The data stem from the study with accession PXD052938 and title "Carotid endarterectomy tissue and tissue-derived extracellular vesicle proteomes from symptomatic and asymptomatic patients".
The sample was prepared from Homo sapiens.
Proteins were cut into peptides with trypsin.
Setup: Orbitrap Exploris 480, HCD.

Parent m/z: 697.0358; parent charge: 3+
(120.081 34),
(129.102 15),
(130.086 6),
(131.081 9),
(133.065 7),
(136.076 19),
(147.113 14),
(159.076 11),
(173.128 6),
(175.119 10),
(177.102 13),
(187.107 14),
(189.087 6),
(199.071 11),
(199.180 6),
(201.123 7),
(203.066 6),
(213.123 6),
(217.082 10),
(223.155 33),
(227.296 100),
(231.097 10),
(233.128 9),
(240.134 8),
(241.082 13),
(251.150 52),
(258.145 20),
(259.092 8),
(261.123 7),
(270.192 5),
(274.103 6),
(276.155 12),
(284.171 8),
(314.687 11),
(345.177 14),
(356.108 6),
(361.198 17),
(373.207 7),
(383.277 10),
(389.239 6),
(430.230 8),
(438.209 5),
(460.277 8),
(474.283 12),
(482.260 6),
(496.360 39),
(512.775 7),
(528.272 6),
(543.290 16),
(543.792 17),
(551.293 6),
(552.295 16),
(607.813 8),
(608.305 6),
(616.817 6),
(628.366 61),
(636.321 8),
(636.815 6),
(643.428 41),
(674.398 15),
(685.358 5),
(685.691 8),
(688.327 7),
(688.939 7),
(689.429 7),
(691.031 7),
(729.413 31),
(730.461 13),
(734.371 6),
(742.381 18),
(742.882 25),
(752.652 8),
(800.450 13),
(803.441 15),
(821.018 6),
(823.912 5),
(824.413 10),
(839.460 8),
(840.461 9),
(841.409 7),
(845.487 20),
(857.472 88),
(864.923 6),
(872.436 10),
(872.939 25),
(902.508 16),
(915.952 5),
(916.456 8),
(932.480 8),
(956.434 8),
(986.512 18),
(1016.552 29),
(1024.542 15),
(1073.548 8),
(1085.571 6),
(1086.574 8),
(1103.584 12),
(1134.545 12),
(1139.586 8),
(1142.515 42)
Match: RLLLFSDGNSQ[Deamidated]GATPAAIEK
Match confidence: firm, 99%
Could also be: none
Modified residues: deamidation on Q11
Elemental formula: C91H149N25O31
Precursor mass error: +0.2 ppm
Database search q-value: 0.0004
Source protein: Collagen alpha-1(VI) chain (COL6A1, P12109)
Position in protein: 938-957
Precursor neutral mass: 2088.086 Da
Residues the ladder does not order: R1-L2, P15-A16
Fragment assignments: 120.081 immonium F; 129.102 y1-18; 130.086 y1-17; 147.113 y1; 189.087 int. SQ[Deamidated]-28; 199.071 int. SQ[Deamidated]-18; 203.066 int. SD; 217.082 int. SQ[Deamidated]; 240.134 int. PAA; 258.145 y2-18; 270.192 b2; 274.103 int. SQ[Deamidated]G; 276.155 y2; 314.687 y6^2+; 383.277 b3; 389.239 y3; 460.277 y4; 482.260 int. PAAIE; 496.360 b4; 528.272 y11-18^2+; 543.290 b10-18^2+; 543.792 b10-18^2+ isotope; 552.295 b10^2+; 607.813 b11-18^2+; 608.305 b11-17^2+; 616.817 b11^2+; 628.366 y6; 636.321 b12-18^2+; 636.815 b12-17^2+; 643.428 b5; 691.031 precursor-18^3+; 729.413 y7; 730.461 b6; 800.450 y8; 839.460 y9-18; 845.487 b7; 857.472 y9; 902.508 b8; 986.512 y10; 1016.552 b9; 1073.548 y11; 1085.571 b10-18; 1086.574 b10-18 isotope; 1103.584 b10